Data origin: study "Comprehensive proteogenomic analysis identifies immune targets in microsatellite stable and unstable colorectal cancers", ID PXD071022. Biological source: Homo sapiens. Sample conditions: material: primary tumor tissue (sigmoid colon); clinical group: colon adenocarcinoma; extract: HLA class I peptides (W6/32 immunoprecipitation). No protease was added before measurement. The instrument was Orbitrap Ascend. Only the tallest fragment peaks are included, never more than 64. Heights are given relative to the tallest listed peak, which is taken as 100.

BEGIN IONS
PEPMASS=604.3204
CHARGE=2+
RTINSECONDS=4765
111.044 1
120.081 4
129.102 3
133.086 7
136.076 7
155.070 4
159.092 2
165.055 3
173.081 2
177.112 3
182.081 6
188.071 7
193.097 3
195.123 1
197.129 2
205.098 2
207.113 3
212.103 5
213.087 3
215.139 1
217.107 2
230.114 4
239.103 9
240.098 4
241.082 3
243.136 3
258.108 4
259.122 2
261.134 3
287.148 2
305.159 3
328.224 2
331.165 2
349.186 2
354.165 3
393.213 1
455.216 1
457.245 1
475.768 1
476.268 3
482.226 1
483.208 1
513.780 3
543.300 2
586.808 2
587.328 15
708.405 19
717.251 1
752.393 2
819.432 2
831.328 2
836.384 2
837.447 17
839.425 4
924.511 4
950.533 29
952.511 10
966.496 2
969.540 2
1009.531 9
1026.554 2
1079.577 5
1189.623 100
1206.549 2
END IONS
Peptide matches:
  QELELRSLGY | 99%
Modified residues: none | Chemical formula: C53H86N14O18 | Calculated monoisotopic mass: 1206.6245 Da | Precursor mass error: +1.5 ppm | Intensity explained: 42% | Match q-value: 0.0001 | From protein: Nuclear receptor corepressor 2 (NCOR2, Q9Y618) | Protein positions: 2031-2040 | Taxon: Homo sapiens
Fragment assignments: {"y1": 182.081, "y2": 239.103, "y6": 708.405, "y7": 837.447, "y8": 950.533, "y8++": 475.768, "y9": 1079.577, "b2": 258.108, "b8": 969.540, "b9": 1026.554, "b9++": 513.780, "y7-H2O": 819.432, "b2-H2O": 240.098, "b2-NH3": 241.082, "b3-NH3": 354.165, "b4-H2O": 482.226, "b4-NH3": 483.208, "b6-NH3": 752.393, "b7-NH3": 839.425, "b8-NH3": 952.511, "b8-H2O++": 476.268, "b9-NH3": 1009.531, "a2": 230.114, "internal EL-CO": 215.139, "internal EL": 243.136, "imm Y": 136.076}